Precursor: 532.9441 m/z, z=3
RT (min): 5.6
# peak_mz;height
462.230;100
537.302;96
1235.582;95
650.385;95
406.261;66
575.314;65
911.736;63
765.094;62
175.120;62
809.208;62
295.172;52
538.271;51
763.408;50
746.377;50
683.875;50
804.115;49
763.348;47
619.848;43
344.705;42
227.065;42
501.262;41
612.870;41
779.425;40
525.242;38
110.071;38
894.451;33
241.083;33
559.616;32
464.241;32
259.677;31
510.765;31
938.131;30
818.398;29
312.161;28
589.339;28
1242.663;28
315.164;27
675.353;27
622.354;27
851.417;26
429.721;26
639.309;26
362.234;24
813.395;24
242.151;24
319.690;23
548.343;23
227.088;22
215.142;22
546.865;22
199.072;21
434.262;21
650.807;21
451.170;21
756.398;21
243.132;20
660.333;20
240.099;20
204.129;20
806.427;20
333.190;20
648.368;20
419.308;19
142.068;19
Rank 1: [TMTpro]-TMLEDQLEGTR - 99%
Calculated monoisotopic mass: 1595.8150 Da | Explained intensity: 25% | Backbone bonds with an ion: 9 of 10 | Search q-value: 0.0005 | Organism: Homo sapiens | Order taken from the database: G9-T10
Annotation:
ion	m/z
y1	175.120
y3	333.190
y4	462.230
y5	575.314
y7	818.398
b1	406.261
b2	537.302
b3	650.385
b4	779.425
b5	894.451

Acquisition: Biological source: Homo sapiens. Recorded for this sample: run type: fraction series; material: spinal cord tissue; extract: high-pH reversed-phase peptide fraction; fraction: 49. The digestion used trypsin. The instrument in this experiment was Orbitrap Astral; ions were fragmented by HCD.